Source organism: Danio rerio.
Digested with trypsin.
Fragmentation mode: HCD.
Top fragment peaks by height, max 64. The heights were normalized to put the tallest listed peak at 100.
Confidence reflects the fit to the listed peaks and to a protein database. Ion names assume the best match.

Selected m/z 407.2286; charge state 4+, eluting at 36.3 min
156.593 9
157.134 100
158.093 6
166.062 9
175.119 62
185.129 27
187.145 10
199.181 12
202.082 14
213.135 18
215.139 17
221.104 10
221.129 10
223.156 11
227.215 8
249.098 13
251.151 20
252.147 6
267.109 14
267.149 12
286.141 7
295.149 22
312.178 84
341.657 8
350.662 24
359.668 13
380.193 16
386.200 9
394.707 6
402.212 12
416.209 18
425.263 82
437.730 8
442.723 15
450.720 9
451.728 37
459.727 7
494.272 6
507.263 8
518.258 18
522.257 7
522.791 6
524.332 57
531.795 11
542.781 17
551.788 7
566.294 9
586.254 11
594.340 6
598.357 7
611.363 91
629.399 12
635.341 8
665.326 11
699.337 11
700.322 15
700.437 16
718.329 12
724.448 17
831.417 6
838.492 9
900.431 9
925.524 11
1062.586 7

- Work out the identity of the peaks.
  156.593 is y2++, 157.134 is a2+, 158.093 is y1-NH3+, 175.119 is y1+, 185.129 is b2+, 202.082 is int(SN), 213.135 is y3++, 223.156 is int(HL-CO), 249.098 is int(EH-H2O), 251.151 is int(HL), 267.109 is int(EH), 295.149 is y2-NH3+, 312.178 is y2+, 380.193 is int(LEH), 394.707 is b7++, 425.263 is y3+, 442.723 is b8-H2O++, 451.728 is b8++, 522.791 is y9-H2O++, 524.332 is y4+, 531.795 is y9++, 542.781 is b10-H2O++, 551.788 is b10++, 594.340 is y5-NH3+, 611.363 is y5+, 724.448 is y6+, 838.492 is y7+, 925.524 is y8+, 1062.586 is y9+

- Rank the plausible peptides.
  ALEHLHSNLSVIHR
ID confidence: firm, 99%

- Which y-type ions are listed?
  y1, y2, y3, y4, y5, y6, y7, y8 and y9.

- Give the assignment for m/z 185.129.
  The peak at m/z 185.129 comes from b2+, that is, the first 2 residues (AL), charge 1+.